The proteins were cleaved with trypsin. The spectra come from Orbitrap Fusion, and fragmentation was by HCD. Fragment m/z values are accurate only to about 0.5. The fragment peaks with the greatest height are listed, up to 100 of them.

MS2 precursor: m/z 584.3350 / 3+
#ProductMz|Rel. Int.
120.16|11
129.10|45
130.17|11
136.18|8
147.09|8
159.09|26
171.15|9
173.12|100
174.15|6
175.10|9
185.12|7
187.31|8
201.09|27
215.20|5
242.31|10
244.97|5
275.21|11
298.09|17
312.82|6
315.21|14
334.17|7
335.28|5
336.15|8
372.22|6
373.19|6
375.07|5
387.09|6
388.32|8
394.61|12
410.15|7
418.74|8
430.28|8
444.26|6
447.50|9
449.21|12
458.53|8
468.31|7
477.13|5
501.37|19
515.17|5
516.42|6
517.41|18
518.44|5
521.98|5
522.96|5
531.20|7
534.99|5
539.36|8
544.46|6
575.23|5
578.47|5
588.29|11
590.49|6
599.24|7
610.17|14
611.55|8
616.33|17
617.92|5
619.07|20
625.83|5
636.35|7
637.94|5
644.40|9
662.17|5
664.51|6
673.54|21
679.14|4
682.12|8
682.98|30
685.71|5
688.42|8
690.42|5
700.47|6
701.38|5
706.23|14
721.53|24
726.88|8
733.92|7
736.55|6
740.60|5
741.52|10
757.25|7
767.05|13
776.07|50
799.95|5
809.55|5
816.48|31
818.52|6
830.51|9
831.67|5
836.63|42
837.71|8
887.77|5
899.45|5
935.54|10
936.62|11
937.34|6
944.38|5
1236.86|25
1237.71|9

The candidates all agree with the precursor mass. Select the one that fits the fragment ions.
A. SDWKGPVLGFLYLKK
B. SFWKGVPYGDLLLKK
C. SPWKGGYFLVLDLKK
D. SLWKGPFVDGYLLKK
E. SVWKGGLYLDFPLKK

SLWKGPFVDGYLLKK, labeled D. Matched fragment ions of the b and y series: 9 for A, 6 for B, 9 for C, 24 for D and 9 for E.

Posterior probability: 99%
Peak assignments: {"120.16": "imm(F)", "129.10": "y1-H2O", "136.18": "imm(Y)", "147.09": "y1", "159.09": "imm(W)", "173.12": "a2", "201.09": "b2", "275.21": "y2", "388.32": "y3", "418.74": "y7++", "468.31": "y8++", "501.37": "y4", "590.49": "y10++", "619.07": "y11++", "625.83": "b11++", "664.51": "y5", "673.54": "b12-H2O++", "682.98": "y12++", "721.53": "y6", "767.05": "y13-H2O++", "776.07": "y13++", "816.48": "b7", "818.52": "y7-H2O", "836.63": "y7", "837.71": "y7 M+1", "935.54": "y8", "1236.86": "y11", "1237.71": "y11 M+1"}